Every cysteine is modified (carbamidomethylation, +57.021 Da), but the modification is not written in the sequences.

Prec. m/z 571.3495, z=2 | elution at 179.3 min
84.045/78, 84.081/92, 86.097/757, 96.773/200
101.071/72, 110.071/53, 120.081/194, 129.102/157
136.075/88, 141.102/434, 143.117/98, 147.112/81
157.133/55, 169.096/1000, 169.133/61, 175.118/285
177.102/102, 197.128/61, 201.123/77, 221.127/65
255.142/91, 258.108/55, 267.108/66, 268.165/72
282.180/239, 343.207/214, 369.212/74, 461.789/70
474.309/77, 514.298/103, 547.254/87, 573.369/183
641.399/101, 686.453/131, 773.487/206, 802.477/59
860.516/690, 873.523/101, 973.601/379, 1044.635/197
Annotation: 175.118 [y(1) +R], 573.369 [y(5)], 686.453 [y(6) +I], 773.487 [y(7) +S], 860.516 [y(8) +S], 973.601 [y(9) +I], 1044.635 [y(10) +A], 169.096 [b(2) +PA], 282.180 [b(3) +I], 369.212 [b(4) +S], 141.102 [a(2)], 201.123 [internal IS], 86.097 [imm L/I]
Leading candidate: PAISSIVSIVR
Certainty: 0.99
Other possibilities: none
PTMs: none
Molecular formula: C51H92N14O15
Calculated mass: 1140.6867 Da
Matched intensity: 65%
Cleavages seen: 7 of 10
Precursor neutral mass: 1140.684 Da

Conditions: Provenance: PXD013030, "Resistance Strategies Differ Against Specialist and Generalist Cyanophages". Sample conditions: organism: Synechococcus; treatment: cyanophage infection. Digestion of the proteins employed trypsin. Tandem mass spectra were obtained on Q Exactive by means of HCD fragmentation.